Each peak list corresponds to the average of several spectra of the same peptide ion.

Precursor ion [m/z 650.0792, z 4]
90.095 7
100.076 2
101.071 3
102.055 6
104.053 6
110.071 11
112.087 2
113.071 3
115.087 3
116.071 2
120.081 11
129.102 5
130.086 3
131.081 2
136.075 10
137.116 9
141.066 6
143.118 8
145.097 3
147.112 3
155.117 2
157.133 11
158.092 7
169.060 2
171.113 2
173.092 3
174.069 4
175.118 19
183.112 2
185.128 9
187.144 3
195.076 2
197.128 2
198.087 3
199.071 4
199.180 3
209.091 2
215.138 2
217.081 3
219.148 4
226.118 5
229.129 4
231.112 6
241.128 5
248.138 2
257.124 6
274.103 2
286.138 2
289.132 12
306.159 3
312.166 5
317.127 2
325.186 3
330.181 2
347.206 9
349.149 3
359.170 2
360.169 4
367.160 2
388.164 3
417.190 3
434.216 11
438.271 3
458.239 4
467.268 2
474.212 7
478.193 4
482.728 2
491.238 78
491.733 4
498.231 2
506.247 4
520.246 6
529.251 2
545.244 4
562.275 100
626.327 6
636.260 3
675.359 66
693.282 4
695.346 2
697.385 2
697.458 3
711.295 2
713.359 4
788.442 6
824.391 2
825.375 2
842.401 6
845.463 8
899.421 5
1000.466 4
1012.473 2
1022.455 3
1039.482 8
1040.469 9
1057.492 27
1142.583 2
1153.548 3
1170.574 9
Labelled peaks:
ion	m/z
y1 +R	175.118
y2 +M	306.159
y4 +GA	434.216
y5 +G	491.238
y6 +A	562.275
y7 +I	675.359
y8 +I	788.442
y9 +G	845.463
y1-NH3	158.092
y2-NH3	289.132
y3-NH3	360.169
y4-NH3	417.190
y5-NH3	474.212
y6-NH3	545.244
a2	129.102
internal GI-CO	143.118
internal IA-CO	157.133
internal GI	171.113
internal IA	185.128
internal SE-H2O	199.071
internal SE	217.081
internal QP	226.118
internal AGGA	257.124
internal SEG	274.103
internal GGAM	317.127
internal VFMQ	506.247
imm Q	101.071
imm E	102.055
imm M	104.053
imm H	110.071
imm R-NH3	112.087
imm F	120.081
Top hit: GVHTGSR(+10)VFMQPASEGTGIIAGGAMR [highly likely]
Mods: a heavy SILAC label on R7 | Chemical formula: C103[13C]6H179N31[15N]4O34S2 | Calculated mass: 2596.2878 Da | Intensity explained: 61% | Protein: Small ribosomal subunit protein uS5 (rpsE, P0A7W1) | Location: 87-112

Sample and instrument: organism=Escherichia coli. Peptide fragmentation: HCD.